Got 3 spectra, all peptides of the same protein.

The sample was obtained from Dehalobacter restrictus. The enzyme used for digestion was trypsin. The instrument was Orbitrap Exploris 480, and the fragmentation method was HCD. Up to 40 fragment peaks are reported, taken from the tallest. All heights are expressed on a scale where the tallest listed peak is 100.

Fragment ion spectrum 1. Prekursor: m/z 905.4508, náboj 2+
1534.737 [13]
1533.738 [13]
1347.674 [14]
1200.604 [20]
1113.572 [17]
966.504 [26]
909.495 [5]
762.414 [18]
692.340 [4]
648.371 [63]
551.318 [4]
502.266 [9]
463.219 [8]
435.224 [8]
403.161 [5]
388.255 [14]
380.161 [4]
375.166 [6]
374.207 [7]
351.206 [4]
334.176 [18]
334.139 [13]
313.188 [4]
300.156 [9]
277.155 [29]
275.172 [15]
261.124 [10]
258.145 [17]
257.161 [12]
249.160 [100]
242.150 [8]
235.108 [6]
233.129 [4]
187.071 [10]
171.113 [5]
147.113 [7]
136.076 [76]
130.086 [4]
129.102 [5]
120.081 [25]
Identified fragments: 147.113 is y1 +K, 275.172 is y2 +Q, 388.255 is y3 +I, 551.318 is y4 +Y, 648.371 is y5 +P, 762.414 is y6 +N, 966.504 is y8 +GF, 1113.572 is y9 +F, 1200.604 is y10 +S, 1347.674 is y11 +F, 1533.738 is y13 +GE, 277.155 is b2 +YI, 334.176 is b3 +G, 463.219 is b4 +E, 129.102 is y1-H2O, 130.086 is y1-NH3, 257.161 is y2-H2O, 258.145 is y2-NH3, 249.160 is a2, 435.224 is a4, 171.113 is int(IG), 187.071 is int(GE), 233.129 is int(PY-CO), 235.108 is int(FS), 242.150 is int(IQ), 261.124 is int(PY), 300.156 is int(IGE), 334.139 is int(GEF), 374.207 is int(PYI), 375.166 is int(NPY), 502.266 is int(PYIQ), 120.081 is imm. F, 136.076 is imm. Y, 1534.737 is y13 iso1
Rank 1: YIGEFSFGFNPYIQK
Assignment confidence: 0.99
Lower-ranked matches: none

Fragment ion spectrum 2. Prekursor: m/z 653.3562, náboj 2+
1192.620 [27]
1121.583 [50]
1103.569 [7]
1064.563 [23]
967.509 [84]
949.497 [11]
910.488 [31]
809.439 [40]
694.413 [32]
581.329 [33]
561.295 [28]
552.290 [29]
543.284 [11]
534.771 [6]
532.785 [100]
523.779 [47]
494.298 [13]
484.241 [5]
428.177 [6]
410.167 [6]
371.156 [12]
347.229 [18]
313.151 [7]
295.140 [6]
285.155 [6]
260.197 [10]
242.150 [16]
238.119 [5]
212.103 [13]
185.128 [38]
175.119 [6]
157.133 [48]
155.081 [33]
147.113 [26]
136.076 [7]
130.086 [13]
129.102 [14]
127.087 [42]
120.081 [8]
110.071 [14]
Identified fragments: 147.113 is y1 +K, 260.197 is y2 +I, 347.229 is y3 +S, 494.298 is y4 +F, 581.329 is y5 +S, 694.413 is y6 +L, 809.439 is y7 +D, 910.488 is y8 +T, 967.509 is y9 +G, 1064.563 is y10 +P, 532.785 is y10++, 1121.583 is y11 +G, 561.295 is y11++, 1192.620 is y12 +A, 185.128 is b2 +IA, 242.150 is b3 +G, 129.102 is y1-H2O, 130.086 is y1-NH3, 949.497 is y9-H2O, 523.779 is y10-H2O++, 1103.569 is y11-H2O, 552.290 is y11-H2O++, 157.133 is a2, 127.087 is int(GP-CO), 155.081 is int(GP), 212.103 is int(GPG), 313.151 is int(GPGT), 371.156 is int(PGTD), 484.241 is int(PGTDL), 120.081 is imm. F
Rank 1: IAGPGTDLSFSIK
Assignment confidence: 0.99
Lower-ranked matches: none

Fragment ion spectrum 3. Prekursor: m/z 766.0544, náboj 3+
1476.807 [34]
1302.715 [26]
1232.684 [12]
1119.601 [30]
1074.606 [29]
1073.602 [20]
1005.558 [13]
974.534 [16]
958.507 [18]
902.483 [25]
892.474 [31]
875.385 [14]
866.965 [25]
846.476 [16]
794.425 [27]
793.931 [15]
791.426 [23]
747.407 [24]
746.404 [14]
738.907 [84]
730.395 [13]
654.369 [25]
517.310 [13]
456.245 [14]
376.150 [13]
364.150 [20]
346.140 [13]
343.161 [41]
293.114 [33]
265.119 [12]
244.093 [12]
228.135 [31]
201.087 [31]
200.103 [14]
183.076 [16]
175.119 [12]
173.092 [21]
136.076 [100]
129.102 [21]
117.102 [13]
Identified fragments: 175.119 is y1 +R, 517.310 is y4 +TLQ, 654.369 is y5 +H, 791.426 is y6 +H, 892.474 is y7 +T, 1005.558 is y8 +I, 1119.601 is y9 +N, 1232.684 is y10 +L, 1476.807 is y12 +PF, 738.907 is y12++, 866.965 is y15++ +GAQ, 902.483 is y16++ +A, 201.087 is b2 +EA, 364.150 is b3 +Y, 730.395 is y12-NH3++, 793.931 is y13-H2O++, 794.425 is y13-NH3++, 183.076 is b2-H2O, 346.140 is b3-H2O, 173.092 is a2, 200.103 is int(AQ), 228.135 is int(LN), 265.119 is int(YE-CO), 293.114 is int(YE), 136.076 is imm. Y
Rank 1: EAYEAGAQPFLNITHHTLQR
Assignment confidence: 0.99
Lower-ranked matches: none

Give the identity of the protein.
Aminopeptidase (GQ588_09355, A0A857DKB3).

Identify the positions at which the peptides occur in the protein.
EAYEAGAQPFLNITHHTLQR (44-63), IAGPGTDLSFSIK (188-200), YIGEFSFGFNPYIQK (279-293).

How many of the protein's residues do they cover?
48 of its 371 residues (13%).